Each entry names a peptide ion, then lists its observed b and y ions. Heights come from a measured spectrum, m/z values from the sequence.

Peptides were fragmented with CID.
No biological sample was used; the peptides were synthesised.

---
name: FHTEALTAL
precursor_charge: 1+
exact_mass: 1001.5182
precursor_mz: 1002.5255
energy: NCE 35
ions:
  - [285.135, 6, "b2"]
  - [386.182, 19, "b3"]
  - [417.271, 4, "y4"]
  - [488.308, 3, "y5"]
  - [515.225, 34, "b4"]
  - [586.262, 101, "b5"]
  - [617.350, 13, "y6"]
  - [699.346, 368, "b6"]
  - [718.398, 17, "y7"]
  - [800.394, 370, "b7"]
  - [855.457, 12, "y8"]
  - [871.431, 999, "b8"]

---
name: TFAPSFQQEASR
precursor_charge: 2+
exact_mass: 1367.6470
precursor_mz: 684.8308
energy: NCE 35
ions:
  - [249.123, 95, "b2"]
  - [262.151, 10, "y2"]
  - [320.160, 97, "b3"]
  - [333.188, 18, "y3"]
  - [417.213, 6, "b4"]
  - [462.231, 20, "y4"]
  - [476.728, 4, "y8(2+)"]
  - [504.245, 5, "b5"]
  - [525.254, 999, "y9(2+)"]
  - [560.773, 712, "y10(2+)"]
  - [590.289, 32, "y5"]
  - [634.307, 16, "y11(2+)"]
  - [651.314, 29, "b6"]
  - [718.348, 65, "y6"]
  - [779.372, 9, "b7"]
  - [865.416, 32, "y7"]
  - [907.431, 7, "b8"]
  - [952.448, 30, "y8"]
  - [1036.473, 15, "b9"]
  - [1049.501, 393, "y9"]
  - [1107.510, 17, "b10"]
  - [1120.538, 101, "y10"]
  - [1194.543, 7, "b11"]
  - [1267.607, 1, "y11"]

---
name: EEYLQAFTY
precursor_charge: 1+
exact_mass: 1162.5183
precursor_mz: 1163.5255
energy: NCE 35
ions:
  - [422.156, 67, "b3"]
  - [430.197, 28, "y3"]
  - [501.234, 7, "y4"]
  - [535.240, 44, "b4"]
  - [629.293, 130, "y5"]
  - [663.298, 159, "b5"]
  - [734.336, 507, "b6"]
  - [742.377, 79, "y6"]
  - [881.404, 999, "b7"]
  - [905.440, 75, "y7"]
  - [982.452, 955, "b8"]
  - [1034.483, 4, "y8"]